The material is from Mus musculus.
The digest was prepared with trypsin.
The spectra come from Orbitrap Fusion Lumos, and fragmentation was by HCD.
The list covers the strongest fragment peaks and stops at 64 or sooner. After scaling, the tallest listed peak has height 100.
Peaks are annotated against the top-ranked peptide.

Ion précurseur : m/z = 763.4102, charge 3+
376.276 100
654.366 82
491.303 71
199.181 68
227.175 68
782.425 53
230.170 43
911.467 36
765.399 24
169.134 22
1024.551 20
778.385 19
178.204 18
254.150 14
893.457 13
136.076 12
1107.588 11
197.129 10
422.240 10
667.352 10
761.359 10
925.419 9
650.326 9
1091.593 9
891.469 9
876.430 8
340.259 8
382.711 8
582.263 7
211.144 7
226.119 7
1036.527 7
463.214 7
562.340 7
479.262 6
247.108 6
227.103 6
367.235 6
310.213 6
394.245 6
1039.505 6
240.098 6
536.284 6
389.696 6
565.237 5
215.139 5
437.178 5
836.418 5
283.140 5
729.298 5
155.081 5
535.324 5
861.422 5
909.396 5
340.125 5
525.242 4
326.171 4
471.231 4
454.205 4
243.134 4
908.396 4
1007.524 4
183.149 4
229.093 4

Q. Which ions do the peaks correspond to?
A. y(1) at 376.276, y(2) at 491.303, y(3) at 654.366, y(4) at 782.425, y(5) at 911.467, y(6) at 1024.551, y(8)^2 at 650.326, b(2) at 227.175, b(3) at 340.259, y(4)-NH3 at 765.399, y(4)-H2O^2 at 382.711, y(5)-H2O at 893.457, y(6)-NH3 at 1007.524, y(7)-CH4SO at 1107.588, a(2) at 199.181, internal GP at 155.081, internal PV-CO at 169.134, internal LP-CO at 183.149, internal PV at 197.129, internal LP at 211.144, internal LE-CO at 215.139, internal GPA at 226.119, internal GGN at 229.093, internal LE at 243.134, internal PVG at 254.150, internal GPAG at 283.140, internal LPV at 310.213, internal LPVG at 367.235, internal PVGPA at 422.240, internal PVGPAG at 479.262, internal PAGGNQ at 525.242, immonium Y at 136.076, intact tag at 230.170

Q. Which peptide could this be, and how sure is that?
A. LILPVGPAGGNQM[+15.9949]LEQYDK[+229.1629]
Assignment confidence: almost certain
Other possibilities: none in contention

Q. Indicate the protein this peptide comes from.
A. Protein-L-isoaspartate(D-aspartate) O-methyltransferase (Pcmt1, P23506), residues 179 to 197.

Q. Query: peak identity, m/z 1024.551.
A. The signal at m/z 1024.551 is annotated y(6): the last 6 residues (LEQYDK), charge 1+.

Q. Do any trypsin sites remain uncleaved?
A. Missed cleavages: none.

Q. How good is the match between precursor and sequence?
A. m/z calculated: 763.4101. Resulting error: +0.1 ppm.